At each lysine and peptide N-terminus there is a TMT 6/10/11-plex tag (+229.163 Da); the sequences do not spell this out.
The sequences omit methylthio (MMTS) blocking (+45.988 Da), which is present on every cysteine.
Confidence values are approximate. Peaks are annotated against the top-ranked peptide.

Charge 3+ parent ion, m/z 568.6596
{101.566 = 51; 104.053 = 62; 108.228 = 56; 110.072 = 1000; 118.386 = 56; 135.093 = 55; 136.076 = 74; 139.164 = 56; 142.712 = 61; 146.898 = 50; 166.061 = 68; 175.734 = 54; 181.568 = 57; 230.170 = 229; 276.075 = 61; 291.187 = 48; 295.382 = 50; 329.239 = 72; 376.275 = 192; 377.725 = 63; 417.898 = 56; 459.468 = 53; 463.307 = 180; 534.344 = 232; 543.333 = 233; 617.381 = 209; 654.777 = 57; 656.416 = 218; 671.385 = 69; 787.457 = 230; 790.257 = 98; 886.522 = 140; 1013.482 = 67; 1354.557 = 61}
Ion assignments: y1+ +K 376.275 | y2+ +S 463.307 | y3+ +A 534.344 | b1+ +V 329.239 | b3+ +VD 543.333 | b4+ +L 656.416 | b5+ +M 787.457 | b6+ +V 886.522 | y4-CH4SO+ 617.381 | imm(M) 104.053 | imm(H) 110.072 | cleaved tag 230.170
Candidate: VVDLMVHM(+15.99)ASK (99%)
Mods: oxidation on M8; Molecular formula: C69[13C]8H132N16[15N]2O20S2; Calculated mass: 1702.9516 Da; Mass error: +3.2 ppm; Matched intensity: 69%; Bond coverage: 8 of 10; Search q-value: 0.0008; Precursor neutral mass: 1702.957 Da; Residues the ladder does not order: V2-D3, H7-M8

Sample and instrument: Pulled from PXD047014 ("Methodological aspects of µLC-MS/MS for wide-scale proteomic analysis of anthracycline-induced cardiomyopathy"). The material is from Oryctolagus cuniculus. Recorded for this sample: strain: New Zealand White; material: left ventricular myocardium; tmt channels: daunorubicin-treated and saline control, 3 animals each. Enzymatic digestion was performed using trypsin. The fragmentation method was HCD, and the measurements were made on Q Exactive.